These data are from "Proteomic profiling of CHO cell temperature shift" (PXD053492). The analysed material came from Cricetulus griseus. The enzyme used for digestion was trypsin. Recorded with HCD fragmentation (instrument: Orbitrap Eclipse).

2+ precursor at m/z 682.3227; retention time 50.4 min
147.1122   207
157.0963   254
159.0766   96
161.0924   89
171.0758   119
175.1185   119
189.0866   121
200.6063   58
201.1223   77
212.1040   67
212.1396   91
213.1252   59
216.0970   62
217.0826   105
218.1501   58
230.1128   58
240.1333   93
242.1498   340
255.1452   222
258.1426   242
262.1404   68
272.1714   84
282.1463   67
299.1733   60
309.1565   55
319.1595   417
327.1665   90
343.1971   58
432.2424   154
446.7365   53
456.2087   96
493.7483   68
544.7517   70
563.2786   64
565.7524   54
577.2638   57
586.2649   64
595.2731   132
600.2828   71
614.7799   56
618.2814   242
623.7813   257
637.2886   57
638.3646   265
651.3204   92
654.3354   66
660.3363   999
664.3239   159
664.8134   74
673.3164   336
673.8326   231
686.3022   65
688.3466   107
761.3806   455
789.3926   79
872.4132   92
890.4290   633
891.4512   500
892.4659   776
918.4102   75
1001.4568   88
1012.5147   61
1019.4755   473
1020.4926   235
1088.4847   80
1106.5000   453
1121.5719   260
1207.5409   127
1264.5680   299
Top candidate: VGTSEETPMIGDK
Chance of being right: 0.99
Not ruled out: nothing close
Modifications: none | Theoretical neutral mass: 1362.6337 Da | Intensity explained: 56% | Bond coverage: 12 of 12 | Order not fixed by the main ion series: none
Matched peaks:
| m/z | ion |
|---|---|
| 660.3363 | y6 |
| 890.4290 | y8 |
| 1019.4755 | y9 |
| 761.3806 | y7 |
| 1106.5000 | y10 |
| 319.1595 | y3 |
| 673.3164 | precursor-H2O 2+ |
| 1264.5680 | y12 |
| 623.7813 | y12-H2O 2+ |
| 157.0963 | b2 |
| 258.1426 | b3 |
| 147.1122 | y1 |
| 432.2424 | y4 |
| 595.2731 | y11-H2O 2+ |
| 1207.5409 | y11 |
| 189.0866 | int TS |
| 171.0758 | int TS-H2O |
| 217.0826 | int SE |
| 159.0766 | int GT |
| 456.2087 | b5-H2O |
| 240.1333 | b3-H2O |
| 872.4132 | y8-H2O |
| 327.1665 | b4-H2O |
| 161.0924 | int TS-CO |
| 1001.4568 | y9-H2O |
| 1088.4847 | y10-H2O |
| 544.7517 | y10-H2O 2+ |
| 262.1404 | y2 |
| 686.3022 | b7-H2O |
| 563.2786 | y5 |